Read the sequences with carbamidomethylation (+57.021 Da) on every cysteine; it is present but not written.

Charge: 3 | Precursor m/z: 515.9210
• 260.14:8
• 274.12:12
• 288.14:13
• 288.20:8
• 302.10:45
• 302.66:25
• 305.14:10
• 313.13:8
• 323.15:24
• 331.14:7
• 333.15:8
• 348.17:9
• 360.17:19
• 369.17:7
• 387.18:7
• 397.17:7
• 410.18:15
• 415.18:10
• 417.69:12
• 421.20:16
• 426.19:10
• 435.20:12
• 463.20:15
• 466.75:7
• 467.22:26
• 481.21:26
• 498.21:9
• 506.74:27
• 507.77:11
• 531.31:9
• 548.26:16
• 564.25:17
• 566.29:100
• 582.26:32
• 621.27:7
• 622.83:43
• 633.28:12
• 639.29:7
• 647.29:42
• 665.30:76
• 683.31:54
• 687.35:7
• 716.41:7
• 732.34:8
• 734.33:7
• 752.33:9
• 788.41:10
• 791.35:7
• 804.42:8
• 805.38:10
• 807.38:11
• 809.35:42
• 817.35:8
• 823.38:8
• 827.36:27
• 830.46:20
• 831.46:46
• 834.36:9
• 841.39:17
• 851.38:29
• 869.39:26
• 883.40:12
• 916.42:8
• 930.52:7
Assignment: N[+0.9840]GEIVVVDDSGRER (secure, 98%)
Chemical formula: C62H104N20O26
Calculated monoisotopic mass: 1544.7431 Da
Error: -1.2 ppm
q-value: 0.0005
Protein match: DNA-directed RNA polymerase subunit beta' (rpoC, Q1D7U2)
Protein positions: 970-983
Species: Myxococcus xanthus
Precursor neutral mass: 1544.741 Da
Residues whose order the peaks leave open: N1-G2, S10-R14
Explained peaks:
| m/z | ion |
|---|---|
| 302.10 | b3 |
| 302.66 | y5++ |
| 360.17 | y6++ |
| 397.17 | b4-H2O |
| 415.18 | b4 |
| 417.69 | y7++ |
| 467.22 | y8++ |
| 566.29 | y10++ |
| 622.83 | y11++ |
| 687.35 | y12++ |
| 834.36 | y7 |

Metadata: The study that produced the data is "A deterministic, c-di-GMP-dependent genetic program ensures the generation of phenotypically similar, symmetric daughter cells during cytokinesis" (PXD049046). The sample was taken from Myxococcus xanthus. The sample: material: cells; treatment: biotin 100 µM and cephalexin 35 µg/ml; time: 4 h; medium: 1% CTT liquid medium; extract: streptavidin enrichment of biotinylated proteins, on-bead tryptic digest. Protease used: trypsin. The fragmentation method was HCD, and the measurements were made on Orbitrap Exploris 480.